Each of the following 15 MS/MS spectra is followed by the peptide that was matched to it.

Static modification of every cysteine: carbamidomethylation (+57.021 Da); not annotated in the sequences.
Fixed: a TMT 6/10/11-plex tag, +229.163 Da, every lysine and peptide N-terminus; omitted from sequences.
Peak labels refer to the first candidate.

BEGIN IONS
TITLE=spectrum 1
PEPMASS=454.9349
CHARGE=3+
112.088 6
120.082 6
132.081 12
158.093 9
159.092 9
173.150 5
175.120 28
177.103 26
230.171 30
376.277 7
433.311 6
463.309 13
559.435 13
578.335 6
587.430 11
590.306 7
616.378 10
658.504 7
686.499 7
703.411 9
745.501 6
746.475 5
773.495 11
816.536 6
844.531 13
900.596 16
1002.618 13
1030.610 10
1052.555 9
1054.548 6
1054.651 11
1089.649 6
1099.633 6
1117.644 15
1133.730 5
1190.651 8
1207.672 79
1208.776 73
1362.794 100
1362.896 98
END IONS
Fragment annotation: 175.12 is y1 | 590.31 is y5 | 587.43 is b1 | 773.50 is b3 | 844.53 is b4 | 1030.61 is b5 | 1117.64 is b6 | 158.09 is y1-NH3 | 1099.63 is b6-H2O | 559.44 is a1 | 745.50 is a3 | 816.54 is a4 | 1002.62 is a5 | 1089.65 is a6 | 1362.79 is prec | 112.09 is Imm-R-NH3 | 159.09 is Imm-W | 230.17 is cleaved tag
Sequence: KGEAWSAR [99%]
Mods: only the fixed ones; Chemical formula: C55[13C]8H101N15[15N]2O16; Bond coverage: 6 of 7

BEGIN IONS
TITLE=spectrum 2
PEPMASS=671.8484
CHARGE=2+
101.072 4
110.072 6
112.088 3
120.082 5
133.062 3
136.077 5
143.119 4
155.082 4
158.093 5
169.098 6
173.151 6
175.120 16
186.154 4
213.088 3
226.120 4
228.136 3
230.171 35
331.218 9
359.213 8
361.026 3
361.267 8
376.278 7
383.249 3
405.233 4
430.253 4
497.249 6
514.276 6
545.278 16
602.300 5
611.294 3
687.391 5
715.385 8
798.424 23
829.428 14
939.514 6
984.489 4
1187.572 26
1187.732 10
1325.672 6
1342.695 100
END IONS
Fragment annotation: 175.12 is y1 | 514.28 is y5 | 798.42 is y8 | 984.49 is y10 | 359.21 is b1 | 430.25 is b2 | 545.28 is b3 | 602.30 is b4 | 715.39 is b5 | 829.43 is b6 | 158.09 is y1-NH3 | 497.25 is y5-NH3 | 611.29 is y6-NH3 | 331.22 is a1 | 687.39 is a5 | 1342.70 is prec | 226.12 is internal PGA | 112.09 is Imm-R-NH3 | 230.17 is cleaved tag
Sequence: EADGINPGANR [99%]
Mods: only the fixed ones; Chemical formula: C52[13C]4H92N17[15N]O20; Bond coverage: 7 of 10

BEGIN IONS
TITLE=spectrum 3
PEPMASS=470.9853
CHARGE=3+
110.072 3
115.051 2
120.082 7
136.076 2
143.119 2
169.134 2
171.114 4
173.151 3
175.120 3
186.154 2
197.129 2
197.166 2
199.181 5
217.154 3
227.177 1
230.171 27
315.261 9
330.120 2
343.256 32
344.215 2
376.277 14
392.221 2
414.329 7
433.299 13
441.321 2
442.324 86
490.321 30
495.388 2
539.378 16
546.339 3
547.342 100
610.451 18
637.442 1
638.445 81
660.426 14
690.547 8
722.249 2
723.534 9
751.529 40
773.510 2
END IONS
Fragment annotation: 376.28 is y1 | 433.30 is y2 | 217.15 is y2^2+ | 490.32 is y3 | 547.34 is y4 | 660.43 is y5 | 773.51 is y6 | 343.26 is b1 | 442.32 is b2 | 539.38 is b3 | 638.45 is b4 | 751.53 is b5 | 315.26 is a1 | 414.33 is a2 | 610.45 is a4 | 723.53 is a5 | 115.05 is internal GG | 143.12 is internal IG-CO | 169.13 is internal VP-CO | 171.11 is internal IG | 197.13 is internal VP | 199.18 is internal LI-CO | 227.18 is internal LI | 230.17 is cleaved tag
Sequence: LVPVLIGGGK [99%]
Mods: only the fixed ones; Chemical formula: C61[13C]8H121N13[15N]2O15; Bond coverage: 9 of 9

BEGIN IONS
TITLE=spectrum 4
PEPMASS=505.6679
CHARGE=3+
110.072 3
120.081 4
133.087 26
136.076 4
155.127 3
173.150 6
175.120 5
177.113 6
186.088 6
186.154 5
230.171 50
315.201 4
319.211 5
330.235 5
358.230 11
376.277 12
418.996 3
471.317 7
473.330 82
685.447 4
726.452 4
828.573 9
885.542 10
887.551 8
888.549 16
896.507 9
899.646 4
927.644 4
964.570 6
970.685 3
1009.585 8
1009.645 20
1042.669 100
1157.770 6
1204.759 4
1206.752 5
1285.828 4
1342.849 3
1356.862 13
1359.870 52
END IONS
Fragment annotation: 376.28 is y1 | 473.33 is y2 | 1157.77 is y6 | 358.23 is b1 | 471.32 is b2 | 828.57 is b3 | 927.64 is b4 | 1042.67 is b5 | 330.24 is a1 | 899.65 is a4 | 685.45 is internal LKVD | 230.17 is cleaved tag
Sequence: QLKVDPK [99%]
Mods: only the fixed ones; Chemical formula: C61[13C]12H126N13[15N]3O17; Bond coverage: 6 of 6

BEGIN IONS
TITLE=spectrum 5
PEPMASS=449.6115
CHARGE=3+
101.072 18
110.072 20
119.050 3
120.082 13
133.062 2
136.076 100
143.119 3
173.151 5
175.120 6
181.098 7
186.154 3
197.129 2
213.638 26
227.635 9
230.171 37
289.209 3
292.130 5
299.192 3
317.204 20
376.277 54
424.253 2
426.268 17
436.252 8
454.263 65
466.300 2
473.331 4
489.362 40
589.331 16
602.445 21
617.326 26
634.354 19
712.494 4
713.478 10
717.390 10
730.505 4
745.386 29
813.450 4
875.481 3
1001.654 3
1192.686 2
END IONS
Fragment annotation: 376.28 is y1 | 489.36 is y2 | 602.45 is y3 | 730.51 is y4 | 317.20 is b1 | 454.26 is b2 | 227.64 is b2^2+ | 617.33 is b3 | 745.39 is b4 | 712.49 is y4-H2O | 713.48 is y4-NH3 | 436.25 is b2-H2O | 289.21 is a1 | 426.27 is a2 | 589.33 is a3 | 717.39 is a4 | 292.13 is internal YQ | 101.07 is Imm-Q | 110.07 is Imm-H | 136.08 is Imm-Y | 230.17 is cleaved tag
Sequence: SHYQLLK [99%]
Mods: only the fixed ones; Chemical formula: C57[13C]8H105N13[15N]2O15; Bond coverage: 6 of 6

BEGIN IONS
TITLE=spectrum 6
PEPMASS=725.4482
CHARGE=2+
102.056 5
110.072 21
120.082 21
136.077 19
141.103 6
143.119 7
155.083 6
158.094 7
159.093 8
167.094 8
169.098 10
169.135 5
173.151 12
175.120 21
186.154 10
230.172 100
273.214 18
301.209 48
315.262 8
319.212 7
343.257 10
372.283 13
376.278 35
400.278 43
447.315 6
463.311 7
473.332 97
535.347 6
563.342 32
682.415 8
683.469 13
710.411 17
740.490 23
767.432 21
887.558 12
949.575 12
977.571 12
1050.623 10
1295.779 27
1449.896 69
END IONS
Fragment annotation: 376.28 is y1 | 473.33 is y2 | 683.47 is y4 | 740.49 is y5 | 887.56 is y6 | 1050.62 is y7 | 301.21 is b1 | 400.28 is b2 | 563.34 is b3 | 710.41 is b4 | 767.43 is b5 | 977.57 is b7 | 273.21 is a1 | 372.28 is a2 | 535.35 is a3 | 682.42 is a4 | 949.58 is a7 | 1449.90 is prec | 155.08 is internal GP | 120.08 is Imm-F | 136.08 is Imm-Y | 230.17 is cleaved tag
Sequence: AVYFGPLPK [99%]
Mods: only the fixed ones; Chemical formula: C66[13C]8H114N12[15N]2O15; Bond coverage: 7 of 8

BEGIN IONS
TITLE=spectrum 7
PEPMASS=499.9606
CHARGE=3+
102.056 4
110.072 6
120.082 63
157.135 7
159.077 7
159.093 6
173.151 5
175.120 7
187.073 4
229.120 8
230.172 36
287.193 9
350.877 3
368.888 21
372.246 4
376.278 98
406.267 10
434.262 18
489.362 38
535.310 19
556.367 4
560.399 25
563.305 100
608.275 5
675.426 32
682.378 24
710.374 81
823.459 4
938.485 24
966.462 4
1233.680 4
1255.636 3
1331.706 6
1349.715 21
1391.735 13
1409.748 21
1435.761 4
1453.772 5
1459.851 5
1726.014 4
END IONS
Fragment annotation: 376.28 is y1 | 489.36 is y2 | 560.40 is y3 | 675.43 is y4 | 287.19 is b1 | 434.26 is b2 | 563.31 is b3 | 710.37 is b4 | 823.46 is b5 | 938.49 is b6 | 406.27 is a2 | 535.31 is a3 | 682.38 is a4 | 159.08 is internal DA-CO | 187.07 is internal DA | 229.12 is internal ID | 102.06 is Imm-E | 120.08 is Imm-F | 230.17 is cleaved tag
Sequence: GFEFIDAIK [99%]
Mods: only the fixed ones; Chemical formula: C66[13C]8H114N12[15N]2O18; Bond coverage: 8 of 8

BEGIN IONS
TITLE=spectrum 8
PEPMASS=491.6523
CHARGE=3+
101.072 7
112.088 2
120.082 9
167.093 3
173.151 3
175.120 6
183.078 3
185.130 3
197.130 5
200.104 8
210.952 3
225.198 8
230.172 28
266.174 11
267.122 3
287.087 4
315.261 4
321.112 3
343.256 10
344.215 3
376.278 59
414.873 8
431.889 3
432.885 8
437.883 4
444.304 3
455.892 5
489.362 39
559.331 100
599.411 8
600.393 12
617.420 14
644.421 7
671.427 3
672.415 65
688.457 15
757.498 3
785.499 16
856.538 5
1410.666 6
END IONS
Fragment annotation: 376.28 is y1 | 489.36 is y2 | 617.42 is y3 | 688.46 is y4 | 343.26 is b1 | 444.30 is b2 | 559.33 is b3 | 672.42 is b4 | 785.50 is b5 | 856.54 is b6 | 599.41 is y3-H2O | 600.39 is y3-NH3 | 671.43 is y4-NH3 | 315.26 is a1 | 644.42 is a4 | 185.13 is internal IA | 200.10 is internal AQ | 101.07 is Imm-Q | 230.17 is cleaved tag
Sequence: ITDIIAQLK [99%]
Mods: only the fixed ones; Chemical formula: C62[13C]8H123N13[15N]2O18; Bond coverage: 8 of 8

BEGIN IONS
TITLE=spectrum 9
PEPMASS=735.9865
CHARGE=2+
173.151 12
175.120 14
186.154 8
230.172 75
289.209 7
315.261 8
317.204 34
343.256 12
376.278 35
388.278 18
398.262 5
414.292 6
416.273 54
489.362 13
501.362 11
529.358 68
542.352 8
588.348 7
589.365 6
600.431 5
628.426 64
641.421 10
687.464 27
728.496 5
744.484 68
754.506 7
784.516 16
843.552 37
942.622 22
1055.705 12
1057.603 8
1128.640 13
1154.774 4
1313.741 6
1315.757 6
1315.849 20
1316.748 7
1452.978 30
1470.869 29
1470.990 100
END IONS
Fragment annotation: 376.28 is y1 | 489.36 is y2 | 687.46 is y4 | 744.48 is y5 | 843.55 is y6 | 942.62 is y7 | 1055.71 is y8 | 1154.77 is y9 | 317.20 is b1 | 416.27 is b2 | 529.36 is b3 | 628.43 is b4 | 784.52 is b6 | 398.26 is b2-H2O | 289.21 is a1 | 388.28 is a2 | 501.36 is a3 | 600.43 is a4 | 230.17 is cleaved tag
Sequence: SVIVVGPTLK [99%]
Mods: only the fixed ones; Chemical formula: C63[13C]8H125N13[15N]2O17; Bond coverage: 8 of 9

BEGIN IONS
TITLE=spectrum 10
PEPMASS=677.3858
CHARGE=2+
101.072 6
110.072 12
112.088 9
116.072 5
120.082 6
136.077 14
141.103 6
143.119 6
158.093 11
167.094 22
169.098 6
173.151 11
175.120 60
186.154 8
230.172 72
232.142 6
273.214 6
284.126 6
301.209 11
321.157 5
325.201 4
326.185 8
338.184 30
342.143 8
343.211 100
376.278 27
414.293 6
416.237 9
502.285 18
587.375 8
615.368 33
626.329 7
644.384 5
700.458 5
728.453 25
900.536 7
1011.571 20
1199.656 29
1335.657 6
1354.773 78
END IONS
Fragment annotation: 175.12 is y1 | 343.21 is y3 | 626.33 is y6 | 502.29 is b3 | 615.37 is b4 | 728.45 is b5 | 1011.57 is b8 | 158.09 is y1-NH3 | 325.20 is y3-H2O | 326.19 is y3-NH3 | 587.38 is a4 | 700.46 is a5 | 284.13 is internal PAD | 101.07 is Imm-Q | 112.09 is Imm-R-NH3 | 230.17 is cleaved tag
Sequence: SGQLIPADPAR [98%]
Mods: only the fixed ones; Chemical formula: C56[13C]4H101N16[15N]O18; Bond coverage: 5 of 10

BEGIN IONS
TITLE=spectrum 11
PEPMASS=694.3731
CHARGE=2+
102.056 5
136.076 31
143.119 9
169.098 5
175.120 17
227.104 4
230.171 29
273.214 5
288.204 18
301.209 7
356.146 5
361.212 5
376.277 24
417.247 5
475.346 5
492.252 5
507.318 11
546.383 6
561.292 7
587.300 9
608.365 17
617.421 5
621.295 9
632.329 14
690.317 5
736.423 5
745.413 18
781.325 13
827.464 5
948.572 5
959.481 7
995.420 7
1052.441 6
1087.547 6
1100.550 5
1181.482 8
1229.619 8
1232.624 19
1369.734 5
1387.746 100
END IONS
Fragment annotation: 175.12 is y1 | 288.20 is y2 | 417.25 is y3 | 827.46 is y7 | 1087.55 is y9 | 301.21 is b1 | 561.29 is b3 | 632.33 is b4 | 745.41 is b5 | 1100.55 is b8 | 273.21 is a1 | 1387.75 is prec | 356.15 is internal PEE | 102.06 is Imm-E | 230.17 is cleaved tag
Sequence: AMEALPEELR [99%]
Mods: only the fixed ones; Chemical formula: C57[13C]4H103N14[15N]O19S; Bond coverage: 7 of 9

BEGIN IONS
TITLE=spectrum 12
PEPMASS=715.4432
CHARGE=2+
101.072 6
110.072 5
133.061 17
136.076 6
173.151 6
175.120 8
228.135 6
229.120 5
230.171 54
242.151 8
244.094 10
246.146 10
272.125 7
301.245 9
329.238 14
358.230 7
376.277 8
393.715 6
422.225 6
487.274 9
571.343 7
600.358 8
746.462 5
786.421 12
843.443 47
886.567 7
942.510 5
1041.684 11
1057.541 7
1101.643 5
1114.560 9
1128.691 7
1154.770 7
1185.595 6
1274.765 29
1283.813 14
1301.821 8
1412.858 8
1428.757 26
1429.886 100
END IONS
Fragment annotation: 746.46 is y4 | 1101.64 is y7 | 329.24 is b1 | 571.34 is b3 | 1041.68 is b5 | 1154.77 is b6 | 1283.81 is b7 | 301.25 is a1 | 1429.89 is prec | 101.07 is Imm-Q | 230.17 is cleaved tag
Sequence: VQNIKLEQ [90%]
Mods: only the fixed ones; Chemical formula: C58[13C]8H114N14[15N]2O18; Bond coverage: 6 of 7

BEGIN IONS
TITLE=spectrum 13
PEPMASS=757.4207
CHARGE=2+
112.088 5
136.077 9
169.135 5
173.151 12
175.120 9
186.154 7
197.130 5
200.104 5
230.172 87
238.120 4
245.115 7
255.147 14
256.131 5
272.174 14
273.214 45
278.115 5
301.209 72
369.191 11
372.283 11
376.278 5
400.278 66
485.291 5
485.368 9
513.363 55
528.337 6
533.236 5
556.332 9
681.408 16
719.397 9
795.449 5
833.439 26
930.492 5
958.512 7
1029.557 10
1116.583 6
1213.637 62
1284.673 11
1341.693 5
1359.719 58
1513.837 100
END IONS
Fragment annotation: 175.12 is y1 | 272.17 is y2 | 681.41 is y6 | 795.45 is y7 | 958.51 is y8 | 1116.58 is y10 | 1213.64 is y11 | 301.21 is b1 | 485.29 is b3 | 556.33 is b4 | 719.40 is b5 | 833.44 is b6 | 930.49 is b7 | 1029.56 is b8 | 255.15 is y2-NH3 | 369.19 is y3-NH3 | 273.21 is a1 | 528.34 is a4 | 1513.84 is prec | 169.14 is internal PV-CO | 197.13 is internal PV | 238.12 is internal PSA-H2O | 256.13 is internal PSA | 278.12 is internal YN | 533.24 is internal PSAYN | 112.09 is Imm-R-NH3 | 136.08 is Imm-Y | 230.17 is cleaved tag
Sequence: APSAYNPVVNPR [99%]
Mods: only the fixed ones; Chemical formula: C65[13C]4H109N18[15N]O19; Bond coverage: 10 of 11

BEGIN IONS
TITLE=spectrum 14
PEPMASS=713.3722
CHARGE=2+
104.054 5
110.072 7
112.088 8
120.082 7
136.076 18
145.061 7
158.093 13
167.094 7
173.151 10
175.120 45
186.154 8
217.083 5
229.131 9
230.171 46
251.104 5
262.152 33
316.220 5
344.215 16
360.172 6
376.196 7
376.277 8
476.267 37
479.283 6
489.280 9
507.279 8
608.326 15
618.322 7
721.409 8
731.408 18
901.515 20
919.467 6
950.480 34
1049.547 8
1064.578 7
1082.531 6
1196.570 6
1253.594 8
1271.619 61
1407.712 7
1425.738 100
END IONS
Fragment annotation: 175.12 is y1 | 476.27 is y4 | 919.47 is y8 | 1082.53 is y9 | 344.22 is b1 | 507.28 is b2 | 608.33 is b3 | 721.41 is b4 | 950.48 is b6 | 1049.55 is b7 | 158.09 is y1-NH3 | 229.13 is y2-NH3 | 360.17 is y3-NH3 | 316.22 is a1 | 479.28 is a2 | 1425.74 is prec | 104.05 is Imm-M | 112.09 is Imm-R-NH3 | 136.08 is Imm-Y | 230.17 is cleaved tag
Sequence: NYTINDVMAR [99%]
Mods: only the fixed ones; Chemical formula: C58[13C]4H101N16[15N]O19S; Bond coverage: 7 of 9

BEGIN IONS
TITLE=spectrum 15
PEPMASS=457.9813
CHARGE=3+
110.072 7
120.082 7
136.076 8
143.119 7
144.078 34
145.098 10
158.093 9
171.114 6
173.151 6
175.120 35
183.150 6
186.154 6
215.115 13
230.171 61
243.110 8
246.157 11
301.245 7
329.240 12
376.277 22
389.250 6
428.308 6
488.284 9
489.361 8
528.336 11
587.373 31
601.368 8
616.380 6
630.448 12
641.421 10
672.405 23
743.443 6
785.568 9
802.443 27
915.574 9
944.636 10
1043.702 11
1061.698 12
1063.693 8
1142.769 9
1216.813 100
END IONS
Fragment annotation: 376.28 is y1 | 587.37 is y4 | 944.64 is y5 | 1043.70 is y6 | 329.24 is b1 | 428.31 is b2 | 785.57 is b3 | 301.25 is a1 | 230.17 is cleaved tag
Sequence: VVKPGGK [95%]
Mods: only the fixed ones; Chemical formula: C55[13C]12H117N12[15N]3O14; Bond coverage: 4 of 6

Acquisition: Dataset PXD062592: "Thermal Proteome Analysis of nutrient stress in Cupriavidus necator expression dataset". The sample was taken from Cupriavidus necator H16. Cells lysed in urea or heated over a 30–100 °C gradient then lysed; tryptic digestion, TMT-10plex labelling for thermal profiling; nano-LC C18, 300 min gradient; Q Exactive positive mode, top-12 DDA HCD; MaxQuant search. The enzyme used for digestion was trypsin. Analysis was carried out on Q Exactive. Processing: isotope clusters collapsed and converted to charge 1; other peaks left as measured.